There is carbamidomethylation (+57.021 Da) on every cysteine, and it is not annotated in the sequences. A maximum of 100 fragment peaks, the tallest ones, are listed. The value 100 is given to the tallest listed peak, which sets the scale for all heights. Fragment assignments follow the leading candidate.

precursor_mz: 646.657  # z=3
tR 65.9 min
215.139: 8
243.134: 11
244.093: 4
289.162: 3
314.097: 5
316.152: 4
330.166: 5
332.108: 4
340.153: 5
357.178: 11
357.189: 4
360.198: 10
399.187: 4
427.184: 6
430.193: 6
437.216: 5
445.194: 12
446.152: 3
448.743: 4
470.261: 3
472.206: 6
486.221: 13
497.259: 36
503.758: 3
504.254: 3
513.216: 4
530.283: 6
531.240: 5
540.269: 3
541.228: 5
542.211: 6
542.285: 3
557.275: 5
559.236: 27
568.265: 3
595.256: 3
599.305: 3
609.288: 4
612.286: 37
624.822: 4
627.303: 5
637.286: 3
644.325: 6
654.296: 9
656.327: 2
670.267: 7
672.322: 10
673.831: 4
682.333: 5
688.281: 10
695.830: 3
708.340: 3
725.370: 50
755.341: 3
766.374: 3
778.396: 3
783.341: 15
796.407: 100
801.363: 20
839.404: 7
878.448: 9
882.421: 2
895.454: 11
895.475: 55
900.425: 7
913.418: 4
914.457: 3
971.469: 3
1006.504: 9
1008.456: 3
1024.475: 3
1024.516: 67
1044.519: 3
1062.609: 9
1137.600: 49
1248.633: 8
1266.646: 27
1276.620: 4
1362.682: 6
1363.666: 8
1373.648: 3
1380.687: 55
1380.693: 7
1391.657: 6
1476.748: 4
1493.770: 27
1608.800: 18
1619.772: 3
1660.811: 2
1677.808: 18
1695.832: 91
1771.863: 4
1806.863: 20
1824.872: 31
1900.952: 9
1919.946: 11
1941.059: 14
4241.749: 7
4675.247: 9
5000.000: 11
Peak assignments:
m/z 289.162: y(2) +NR
m/z 360.198: y(3) +A
m/z 497.259: y(4) +H
m/z 612.286: y(5) +D
m/z 725.370: y(6) +L
m/z 796.407: y(7) +A
m/z 895.475: y(8) +V
m/z 1024.516: y(9) +E
m/z 1137.600: y(10) +L
m/z 1266.646: y(11) +E
m/z 1380.687: y(12) +N
m/z 1493.770: y(13) +I
m/z 1608.800: y(14) +D
m/z 1695.832: y(15) +S
m/z 1824.872: y(16) +E
m/z 243.134: b(2) +LE
m/z 330.166: b(3) +S
m/z 445.194: b(4) +D
m/z 672.322: b(6) +IN
m/z 801.363: b(7) +E
m/z 914.457: b(8) +L
m/z 882.421: b(16)^2
m/z 595.256: y(5)-NH3
m/z 708.340: y(6)-NH3
m/z 778.396: y(7)-H2O
m/z 878.448: y(8)-NH3
m/z 1006.504: y(9)-H2O
m/z 503.758: y(9)-H2O^2
m/z 504.254: y(9)-NH3^2
m/z 1248.633: y(11)-H2O
m/z 624.822: y(11)-H2O^2
m/z 1362.682: y(12)-H2O
m/z 1363.666: y(12)-NH3
m/z 682.333: y(12)-NH3^2
m/z 1476.748: y(13)-NH3
m/z 1677.808: y(15)-H2O
m/z 1806.863: y(16)-H2O
m/z 427.184: b(4)-H2O
m/z 540.269: b(5)-H2O
m/z 215.139: a(2)
m/z 644.325: a(6)
m/z 244.093: int. NE
m/z 314.097: int. ESD-H2O
m/z 316.152: int. SDI
m/z 332.108: int. ESD
m/z 357.178: int. INE
m/z 430.193: int. SDIN
m/z 437.216: int. ALDH
m/z 470.261: int. INEL
m/z 472.206: int. DINE
m/z 486.221: int. NELE
Matches: {"LESDINELEVALDHANR": "99%"}
PTMs: none
Molecular formula: C81H132N24O31
Calculated monoisotopic mass: 1936.9490 Da
Explained intensity: 75%
Cleavages seen: 16 of 16
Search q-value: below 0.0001
Observed mass: 1936.949 Da

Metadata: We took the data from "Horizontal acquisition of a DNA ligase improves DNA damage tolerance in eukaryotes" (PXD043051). This sample is of Adineta vaga origin. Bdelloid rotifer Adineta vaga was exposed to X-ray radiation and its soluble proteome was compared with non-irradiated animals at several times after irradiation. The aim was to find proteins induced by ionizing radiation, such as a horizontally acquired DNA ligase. Recorded for this sample: material: whole animal soluble protein extract. Peptides were generated by digestion with trypsin. Measurements were performed with timsTOF Pro as the instrument.